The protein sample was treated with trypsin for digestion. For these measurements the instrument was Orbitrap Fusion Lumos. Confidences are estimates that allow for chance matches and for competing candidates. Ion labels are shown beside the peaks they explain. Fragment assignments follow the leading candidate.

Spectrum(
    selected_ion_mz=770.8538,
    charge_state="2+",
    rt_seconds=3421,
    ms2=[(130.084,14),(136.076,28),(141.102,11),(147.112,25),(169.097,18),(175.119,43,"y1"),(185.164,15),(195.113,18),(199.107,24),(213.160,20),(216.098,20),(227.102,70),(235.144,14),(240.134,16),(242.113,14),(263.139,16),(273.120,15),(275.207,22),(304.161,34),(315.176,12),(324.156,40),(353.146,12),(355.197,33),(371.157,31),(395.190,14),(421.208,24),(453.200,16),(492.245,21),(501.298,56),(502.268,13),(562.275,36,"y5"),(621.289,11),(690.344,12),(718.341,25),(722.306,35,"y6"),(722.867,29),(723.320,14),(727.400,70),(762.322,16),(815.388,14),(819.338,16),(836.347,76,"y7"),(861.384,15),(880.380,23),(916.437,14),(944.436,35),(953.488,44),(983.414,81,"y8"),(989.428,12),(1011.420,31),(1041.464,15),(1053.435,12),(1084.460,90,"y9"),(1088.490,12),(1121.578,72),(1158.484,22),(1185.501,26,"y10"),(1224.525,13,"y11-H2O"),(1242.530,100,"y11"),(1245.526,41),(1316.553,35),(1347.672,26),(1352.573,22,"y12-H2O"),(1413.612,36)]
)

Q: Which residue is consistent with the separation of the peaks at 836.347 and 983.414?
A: The residue matching the gap of 147.067 is phenylalanine (F), residue mass 147.068.

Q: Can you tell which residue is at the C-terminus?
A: Arginine, written R.

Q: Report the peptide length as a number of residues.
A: 14 residues.

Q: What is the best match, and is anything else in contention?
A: IGQGTTFNC[Carbamidomethyl]GGLC[Carbamidomethyl]R
Confidence: confident, 99%